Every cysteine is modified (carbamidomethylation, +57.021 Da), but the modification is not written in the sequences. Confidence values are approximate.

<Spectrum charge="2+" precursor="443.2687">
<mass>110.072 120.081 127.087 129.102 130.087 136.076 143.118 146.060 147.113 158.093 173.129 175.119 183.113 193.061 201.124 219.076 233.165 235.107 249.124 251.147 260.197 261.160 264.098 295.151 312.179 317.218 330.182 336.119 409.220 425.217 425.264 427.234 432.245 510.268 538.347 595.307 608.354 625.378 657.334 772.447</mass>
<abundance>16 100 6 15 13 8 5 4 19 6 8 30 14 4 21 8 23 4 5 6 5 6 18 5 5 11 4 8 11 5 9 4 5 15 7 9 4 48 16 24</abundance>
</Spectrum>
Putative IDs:
#1 IFSLLHR (confidence 99%)
Monoisotopic mass: 884.5232 Da; Mass error: -0.4 ppm; Share of listed intensity explained: 63%; Bond coverage: 6 of 6; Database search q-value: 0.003; Measured neutral mass: 884.523 Da; Residues the ladder does not order: none
Peaks accounted for: imm(H) (110.072), imm(F) (120.081), y1-NH3 (158.093), int. SL-CO (173.129), y1 (175.119), int. SL-H2O (183.113), int. SL (201.124), a2 (233.165), int. FS (235.107), b2 (261.160), y2-NH3 (295.151), y2 (312.179), b3-H2O (330.182), y3 (425.264), y4 (538.347), y5-NH3 (608.354), y5 (625.378), y6 (772.447)

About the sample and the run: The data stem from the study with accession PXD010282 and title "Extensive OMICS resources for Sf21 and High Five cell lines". The study covers Spodoptera frugiperda and Trichoplusia ni. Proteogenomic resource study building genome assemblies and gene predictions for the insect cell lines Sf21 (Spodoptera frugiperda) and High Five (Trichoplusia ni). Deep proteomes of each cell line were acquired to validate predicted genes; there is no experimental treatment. Sample details: strain: Sf21; material: cells; extract: tryptic peptides, high pH reversed-phase prefractionated; method: MaxQuant Andromeda peak list, HCD FTMS. The sample was digested using trypsin. Charge deconvolution was applied to those fragments whose charge was readable.